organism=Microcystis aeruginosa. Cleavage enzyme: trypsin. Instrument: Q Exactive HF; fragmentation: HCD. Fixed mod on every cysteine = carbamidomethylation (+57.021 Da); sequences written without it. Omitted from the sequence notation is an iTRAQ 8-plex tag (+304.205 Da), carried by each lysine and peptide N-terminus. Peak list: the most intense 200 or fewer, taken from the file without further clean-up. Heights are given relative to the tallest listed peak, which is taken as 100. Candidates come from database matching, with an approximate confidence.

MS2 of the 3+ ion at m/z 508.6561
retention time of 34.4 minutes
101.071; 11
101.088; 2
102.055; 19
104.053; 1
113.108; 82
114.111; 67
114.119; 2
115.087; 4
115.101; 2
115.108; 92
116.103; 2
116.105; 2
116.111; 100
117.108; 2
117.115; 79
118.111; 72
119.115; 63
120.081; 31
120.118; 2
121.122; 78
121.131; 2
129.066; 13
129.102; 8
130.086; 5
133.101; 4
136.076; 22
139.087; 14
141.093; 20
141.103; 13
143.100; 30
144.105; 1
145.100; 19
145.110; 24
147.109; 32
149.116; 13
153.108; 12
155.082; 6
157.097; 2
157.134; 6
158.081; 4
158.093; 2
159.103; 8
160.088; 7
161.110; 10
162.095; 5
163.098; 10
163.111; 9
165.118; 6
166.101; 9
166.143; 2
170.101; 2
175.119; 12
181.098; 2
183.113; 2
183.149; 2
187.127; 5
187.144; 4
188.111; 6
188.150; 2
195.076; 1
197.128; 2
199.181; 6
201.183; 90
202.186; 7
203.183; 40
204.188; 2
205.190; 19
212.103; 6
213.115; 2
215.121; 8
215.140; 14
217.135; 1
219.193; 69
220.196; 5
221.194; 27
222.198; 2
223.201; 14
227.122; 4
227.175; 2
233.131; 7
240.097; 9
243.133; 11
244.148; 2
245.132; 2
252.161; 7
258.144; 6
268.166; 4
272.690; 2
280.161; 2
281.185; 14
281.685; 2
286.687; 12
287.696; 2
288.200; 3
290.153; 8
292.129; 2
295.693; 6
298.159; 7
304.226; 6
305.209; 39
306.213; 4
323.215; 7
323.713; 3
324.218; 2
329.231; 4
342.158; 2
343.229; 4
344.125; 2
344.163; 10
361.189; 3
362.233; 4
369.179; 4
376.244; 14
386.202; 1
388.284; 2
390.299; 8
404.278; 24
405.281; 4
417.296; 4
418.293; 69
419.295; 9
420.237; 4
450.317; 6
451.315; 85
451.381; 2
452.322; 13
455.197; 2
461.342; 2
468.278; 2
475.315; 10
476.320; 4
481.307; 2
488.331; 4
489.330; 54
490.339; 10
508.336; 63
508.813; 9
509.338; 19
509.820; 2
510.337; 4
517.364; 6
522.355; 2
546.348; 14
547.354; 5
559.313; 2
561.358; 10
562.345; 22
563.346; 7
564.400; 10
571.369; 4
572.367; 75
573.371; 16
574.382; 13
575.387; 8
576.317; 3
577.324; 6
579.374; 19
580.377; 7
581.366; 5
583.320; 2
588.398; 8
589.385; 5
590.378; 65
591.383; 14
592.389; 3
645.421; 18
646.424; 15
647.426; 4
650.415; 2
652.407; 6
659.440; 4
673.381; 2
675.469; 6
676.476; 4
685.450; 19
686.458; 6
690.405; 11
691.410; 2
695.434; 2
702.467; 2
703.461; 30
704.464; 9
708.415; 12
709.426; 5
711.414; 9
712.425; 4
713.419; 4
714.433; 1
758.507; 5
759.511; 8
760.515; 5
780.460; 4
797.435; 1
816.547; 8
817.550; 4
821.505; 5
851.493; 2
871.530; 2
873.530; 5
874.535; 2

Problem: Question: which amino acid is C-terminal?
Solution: Lysine, written K.

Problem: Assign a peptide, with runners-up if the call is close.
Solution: {"IATILEQK": "99%"}

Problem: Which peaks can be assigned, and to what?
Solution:
mz,ion
101.071,Imm-Q
102.055,Imm-E
113.108,reporter
114.111,reporter
114.119,reporter
115.101,reporter
115.108,reporter
116.103,reporter
116.105,reporter
116.111,reporter
117.108,reporter
117.115,reporter
118.111,reporter
119.115,reporter
120.118,reporter
121.122,reporter
305.209,intact tag
306.213,intact tag 13C
390.299,a1
418.293,b1
419.295,b1 13C
451.315,y1
452.322,y1 13C
489.330,b2
561.358,y2-H2O
562.345,y2-NH3
563.346,y2-NH3 13C
572.367,b3-H2O
573.371,b3-H2O 13C
579.374,y2
580.377,y2 13C
590.378,b3
591.383,b3 13C
592.389,b3 13C2
675.469,a4
676.476,a4 13C
685.450,b4-H2O
686.458,b4-H2O 13C
690.405,y3-H2O
691.410,y3-H2O 13C
703.461,b4
704.464,b4 13C
708.415,y3
816.547,b5
817.550,b5 13C
821.505,y4